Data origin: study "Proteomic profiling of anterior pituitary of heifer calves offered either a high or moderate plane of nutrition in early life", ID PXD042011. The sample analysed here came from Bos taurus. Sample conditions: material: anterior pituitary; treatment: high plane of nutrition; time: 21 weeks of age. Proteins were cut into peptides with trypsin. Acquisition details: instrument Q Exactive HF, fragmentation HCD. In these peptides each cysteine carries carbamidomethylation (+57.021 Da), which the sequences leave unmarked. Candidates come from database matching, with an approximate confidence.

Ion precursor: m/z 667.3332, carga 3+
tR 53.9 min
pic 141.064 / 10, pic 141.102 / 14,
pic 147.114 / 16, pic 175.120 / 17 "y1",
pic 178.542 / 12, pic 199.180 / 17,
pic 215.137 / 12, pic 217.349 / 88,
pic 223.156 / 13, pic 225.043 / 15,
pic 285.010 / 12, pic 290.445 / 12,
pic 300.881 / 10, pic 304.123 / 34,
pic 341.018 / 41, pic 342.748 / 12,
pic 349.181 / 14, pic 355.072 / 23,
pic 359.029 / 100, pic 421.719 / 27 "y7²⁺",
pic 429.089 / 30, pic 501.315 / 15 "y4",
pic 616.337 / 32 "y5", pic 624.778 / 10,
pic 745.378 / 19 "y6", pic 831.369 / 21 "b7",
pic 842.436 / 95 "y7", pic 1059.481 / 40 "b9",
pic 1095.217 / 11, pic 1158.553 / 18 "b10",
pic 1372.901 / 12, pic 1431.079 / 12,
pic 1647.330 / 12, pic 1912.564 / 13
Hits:
1) KISEEDELDVPEDINVR	highly likely
Bonds covered: 7 of 16
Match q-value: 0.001
Protein: Fibronectin type III domain-containing protein 1 (FNDC1, E1BI51)
Order not fixed by the main ion series: K1-E7, L8-D9, I14-V16